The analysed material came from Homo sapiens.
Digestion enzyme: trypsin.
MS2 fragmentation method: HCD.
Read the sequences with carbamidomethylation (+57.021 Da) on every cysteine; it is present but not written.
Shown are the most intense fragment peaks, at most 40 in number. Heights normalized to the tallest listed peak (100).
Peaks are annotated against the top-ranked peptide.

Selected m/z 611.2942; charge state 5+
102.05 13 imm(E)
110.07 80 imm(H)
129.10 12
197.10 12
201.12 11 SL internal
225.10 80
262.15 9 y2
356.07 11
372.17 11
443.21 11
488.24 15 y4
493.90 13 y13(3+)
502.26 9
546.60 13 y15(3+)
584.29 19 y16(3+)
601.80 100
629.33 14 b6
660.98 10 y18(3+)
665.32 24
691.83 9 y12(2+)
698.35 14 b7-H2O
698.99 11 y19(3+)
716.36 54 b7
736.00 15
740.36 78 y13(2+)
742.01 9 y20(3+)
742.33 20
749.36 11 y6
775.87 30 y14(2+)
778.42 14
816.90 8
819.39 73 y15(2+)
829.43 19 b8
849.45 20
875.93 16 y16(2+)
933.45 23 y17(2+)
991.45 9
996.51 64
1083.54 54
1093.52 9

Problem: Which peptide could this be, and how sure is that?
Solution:
- KALDSNSLENDDLSAPGREPGHFNPESR (prob. 0.99)
Further peaks fit a co-eluting peptide: HSFALYTPER/2 at m/z 610.81, with b2 225.10, b3 372.17, y4 502.26, y5 665.32, y7 849.45, y8 996.51, y9 1083.54